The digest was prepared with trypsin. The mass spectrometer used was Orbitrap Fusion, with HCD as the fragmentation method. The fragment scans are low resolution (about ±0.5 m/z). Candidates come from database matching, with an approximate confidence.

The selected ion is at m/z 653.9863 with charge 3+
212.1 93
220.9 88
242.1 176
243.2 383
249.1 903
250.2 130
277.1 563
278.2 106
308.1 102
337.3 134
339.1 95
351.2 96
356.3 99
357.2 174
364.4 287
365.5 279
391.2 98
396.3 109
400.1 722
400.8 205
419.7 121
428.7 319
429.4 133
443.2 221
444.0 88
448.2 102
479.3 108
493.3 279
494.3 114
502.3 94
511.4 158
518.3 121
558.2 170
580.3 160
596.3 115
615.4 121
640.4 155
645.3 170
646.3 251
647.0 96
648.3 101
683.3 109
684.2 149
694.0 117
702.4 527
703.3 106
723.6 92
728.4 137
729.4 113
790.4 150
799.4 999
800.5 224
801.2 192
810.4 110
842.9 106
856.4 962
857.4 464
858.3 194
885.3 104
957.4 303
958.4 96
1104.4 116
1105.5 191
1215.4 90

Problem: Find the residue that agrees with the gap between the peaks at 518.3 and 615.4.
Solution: The step is 97.1; proline (P) has residue mass 97.1 and matches it.

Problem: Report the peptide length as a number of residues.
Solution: 19 amino acid residues.

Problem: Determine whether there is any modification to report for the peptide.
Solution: The answer is no.

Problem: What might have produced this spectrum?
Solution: YISPGPIQFTGPGSDSLSH
Probability correct: 99%
Also possible: none in contention

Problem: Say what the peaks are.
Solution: 243.2 -> y2+; 249.1 -> a2+; 277.1 -> b2+; 356.3 -> y3+; 400.1 -> y8++; 428.7 -> y9++; 443.2 -> y4+; 479.3 -> y10++; 493.3 -> b9-H2O++; 502.3 -> b9++; 518.3 -> b5+; 558.2 -> y5+; 615.4 -> b6+; 645.3 -> y6+; 648.3 -> precursor-H2O+++; 702.4 -> y7+; 703.3 -> y7+ 13C; 728.4 -> b7+; 799.4 -> y8+; 800.5 -> y8+ 13C; 856.4 -> y9+; 857.4 -> y9+ 13C; 957.4 -> y10+; 958.4 -> y10+ 13C

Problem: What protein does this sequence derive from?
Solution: Pyrophosphate--fructose 6-phosphate 1-phosphotransferase subunit beta 1 (PFP-BETA1, Q8W4M5), residues 539 to 557 (other genes whose proteins hold it: 1).

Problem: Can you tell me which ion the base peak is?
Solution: m/z 799.4 corresponds to y8+, i.e. the last 8 residues (PGSDSLSH), charge 1+.

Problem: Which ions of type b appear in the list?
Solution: b2, b5, b6, b7 and b9.

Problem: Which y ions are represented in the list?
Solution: y2, y3, y4, y5, y6, y7, y8, y9 and y10.